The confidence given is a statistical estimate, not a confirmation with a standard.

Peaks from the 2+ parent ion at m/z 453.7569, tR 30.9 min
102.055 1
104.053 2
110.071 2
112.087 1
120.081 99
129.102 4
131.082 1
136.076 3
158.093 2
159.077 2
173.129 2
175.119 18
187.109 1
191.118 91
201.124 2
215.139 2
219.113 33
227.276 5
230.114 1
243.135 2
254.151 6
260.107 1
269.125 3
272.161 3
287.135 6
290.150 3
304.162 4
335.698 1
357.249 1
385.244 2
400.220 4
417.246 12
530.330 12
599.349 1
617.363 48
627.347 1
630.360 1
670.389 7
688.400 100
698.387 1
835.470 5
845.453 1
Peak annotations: 175.119 y1, 304.162 y2, 417.246 y3, 530.330 y4, 617.363 y5, 688.400 y6, 835.470 y7, 219.113 b2, 290.150 b3, 158.093 y1-NH3, 287.135 y2-NH3, 400.220 y3-NH3, 599.349 y5-H2O, 670.389 y6-H2O, 335.698 y6-H2O^2+, 191.118 a2, 131.082 AS-CO internal, 159.077 AS internal, 173.129 SL-CO internal, 201.124 SL internal, 215.139 IE-CO internal, 243.135 IE internal, 254.151 ASL-H2O internal, 272.161 ASL internal, 385.244 ASLI internal, 102.055 E immonium, 112.087 R-NH3 immonium, 120.081 F immonium
Shortlist: {"AFASLIER": 0.99}
Modified residues: none
Calculated monoisotopic mass: 905.4971 Da
Share of listed intensity explained: 94%
Bonds covered: 7 of 7
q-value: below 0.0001
Order not shown by the fragments: none

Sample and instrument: Digestion was done with trypsin. MS/MS fragmentation: HCD.